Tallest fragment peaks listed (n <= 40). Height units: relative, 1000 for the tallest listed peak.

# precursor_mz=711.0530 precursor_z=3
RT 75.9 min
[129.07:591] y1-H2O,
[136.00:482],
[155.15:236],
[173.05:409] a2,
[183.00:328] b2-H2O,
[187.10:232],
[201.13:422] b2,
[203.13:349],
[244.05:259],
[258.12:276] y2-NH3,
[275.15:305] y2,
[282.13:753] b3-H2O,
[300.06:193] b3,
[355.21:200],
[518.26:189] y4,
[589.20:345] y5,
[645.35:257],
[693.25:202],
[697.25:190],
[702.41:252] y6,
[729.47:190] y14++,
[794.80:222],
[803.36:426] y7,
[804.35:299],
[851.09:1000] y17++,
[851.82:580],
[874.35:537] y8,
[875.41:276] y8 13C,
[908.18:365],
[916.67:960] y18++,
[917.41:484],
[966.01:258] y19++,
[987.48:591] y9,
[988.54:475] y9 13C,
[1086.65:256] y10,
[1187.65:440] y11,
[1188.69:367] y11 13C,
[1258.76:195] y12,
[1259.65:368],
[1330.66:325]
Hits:
- ISVMGGEQAATVLATIAKDQK (prob. 0.99)
Modified residues: none
Formula: C91H159N25O31S
Error: +0.8 ppm
Explained intensity: 67%
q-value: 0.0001
Order not fixed by the main ion series: I1-S2, G5-E7, Q8-A9, K18-D19, Q20-K21

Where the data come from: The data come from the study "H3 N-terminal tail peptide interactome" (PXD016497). Organism of origin: Xenopus laevis. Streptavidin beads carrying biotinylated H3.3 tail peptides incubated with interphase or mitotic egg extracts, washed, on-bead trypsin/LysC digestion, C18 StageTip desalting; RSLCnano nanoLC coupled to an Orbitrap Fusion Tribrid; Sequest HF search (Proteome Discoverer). Recorded for this sample: material: egg extract; extract: biotinylated H3.3 N-terminal tail peptide pull-down, streptavidin beads. Proteolysis: trypsin. The spectra were recorded with HCD fragmentation. Low-resolution MS/MS; allow 0.5 m/z on fragment masses.